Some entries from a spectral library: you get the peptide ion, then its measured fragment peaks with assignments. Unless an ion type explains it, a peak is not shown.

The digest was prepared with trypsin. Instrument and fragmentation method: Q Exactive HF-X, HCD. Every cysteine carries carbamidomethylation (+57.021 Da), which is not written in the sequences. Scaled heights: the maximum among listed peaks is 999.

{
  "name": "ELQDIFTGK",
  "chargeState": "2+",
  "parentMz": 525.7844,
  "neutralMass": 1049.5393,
  "mz": [101.0727, 102.0566, 120.0826, 129.1042, 147.1149, 204.1373, 215.1419, 225.1263, 243.1369, 244.0955, 305.1861, 353.1871, 395.7145, 452.2562, 468.2144, 565.3423, 680.3698, 791.4040, 808.4301],
  "ab": [358, 215, 370, 210, 195, 502, 999, 390, 195, 167, 739, 320, 283, 854, 387, 296, 718, 390, 408],
  "assignment": ["immonium Q", "a(1)", "immonium F", "y(1)-18", "y(1)", "y(2)", "a(2)", "b(2)-18", "b(2)", "internal-QD", "y(3)", "b(3)-18", "y(7)-18^2", "y(4)", "b(4)-18", "y(5)", "y(6)", "y(7)-17", "y(7)"]
}
P(correct): 99%

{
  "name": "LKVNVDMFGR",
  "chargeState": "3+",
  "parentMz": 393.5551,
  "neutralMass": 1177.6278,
  "mz": [104.0547, 120.0827, 158.0947, 175.1214, 186.1269, 214.1214, 215.1169, 232.1439, 242.1895, 341.2589, 362.1875, 379.2141, 428.2211, 438.2769, 455.3044, 510.2563, 554.3727, 625.2852, 669.4014],
  "ab": [296, 691, 100, 242, 52, 161, 115, 496, 136, 59, 107, 999, 59, 108, 134, 796, 70, 394, 158],
  "assignment": ["immonium M", "immonium F", "y(1)-17", "y(1)", "internal-VN-28", "internal-VN", "y(2)-17", "y(2)", "b(2)", "b(3)", "y(3)-17", "y(3)", "internal-VNVD", "b(4)-17", "b(4)", "y(4)", "b(5)", "y(5)", "b(6)"]
}
P(correct): 98%